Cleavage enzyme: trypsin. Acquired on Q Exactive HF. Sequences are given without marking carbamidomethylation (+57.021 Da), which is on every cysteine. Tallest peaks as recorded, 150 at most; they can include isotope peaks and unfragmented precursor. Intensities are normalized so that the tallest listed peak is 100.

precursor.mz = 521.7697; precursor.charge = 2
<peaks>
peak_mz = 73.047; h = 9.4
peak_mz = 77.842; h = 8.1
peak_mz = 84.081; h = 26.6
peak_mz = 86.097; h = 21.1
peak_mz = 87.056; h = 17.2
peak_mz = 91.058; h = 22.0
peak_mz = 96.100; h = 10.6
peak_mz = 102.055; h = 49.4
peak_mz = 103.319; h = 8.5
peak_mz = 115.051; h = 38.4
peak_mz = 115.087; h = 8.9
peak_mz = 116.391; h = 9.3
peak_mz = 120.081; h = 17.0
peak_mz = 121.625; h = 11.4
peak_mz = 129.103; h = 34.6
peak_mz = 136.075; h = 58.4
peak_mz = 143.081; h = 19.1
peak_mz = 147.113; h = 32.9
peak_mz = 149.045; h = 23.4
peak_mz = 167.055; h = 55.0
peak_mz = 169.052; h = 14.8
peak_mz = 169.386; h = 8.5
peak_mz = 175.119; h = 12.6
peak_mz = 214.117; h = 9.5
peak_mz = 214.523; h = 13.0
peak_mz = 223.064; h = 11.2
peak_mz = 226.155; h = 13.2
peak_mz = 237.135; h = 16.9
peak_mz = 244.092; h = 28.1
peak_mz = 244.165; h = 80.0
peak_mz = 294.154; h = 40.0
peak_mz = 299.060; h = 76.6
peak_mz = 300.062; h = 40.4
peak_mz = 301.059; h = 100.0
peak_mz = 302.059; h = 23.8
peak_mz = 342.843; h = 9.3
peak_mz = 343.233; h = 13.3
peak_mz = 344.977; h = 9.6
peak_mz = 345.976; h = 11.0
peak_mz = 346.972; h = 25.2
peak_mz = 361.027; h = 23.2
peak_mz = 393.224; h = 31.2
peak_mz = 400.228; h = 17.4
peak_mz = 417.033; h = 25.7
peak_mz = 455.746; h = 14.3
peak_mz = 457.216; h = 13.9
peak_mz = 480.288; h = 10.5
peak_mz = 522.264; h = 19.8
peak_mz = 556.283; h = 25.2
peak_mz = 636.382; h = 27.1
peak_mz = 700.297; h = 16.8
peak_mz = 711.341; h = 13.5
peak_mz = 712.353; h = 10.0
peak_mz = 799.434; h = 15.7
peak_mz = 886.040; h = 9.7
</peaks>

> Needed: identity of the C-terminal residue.
Lysine, written K.

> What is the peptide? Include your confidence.
GGEYGVHVPK
Confidence: 99%

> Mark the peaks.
[(84.081, "immonium K-NH3"), (87.056, "a2+"), (102.055, "immonium E"), (115.051, "b2+"), (129.103, "y1-H2O+"), (136.075, "immonium Y"), (147.113, "y1+"), (226.155, "y2-H2O+"), (244.092, "b3+"), (244.165, "y2+"), (294.154, "int GVH"), (343.233, "y3+"), (393.224, "int GVHV"), (400.228, "y7++"), (455.746, "y8-H2O++"), (457.216, "int YGVH"), (480.288, "y4+"), (636.382, "y6+"), (700.297, "b7+"), (799.434, "y7+")]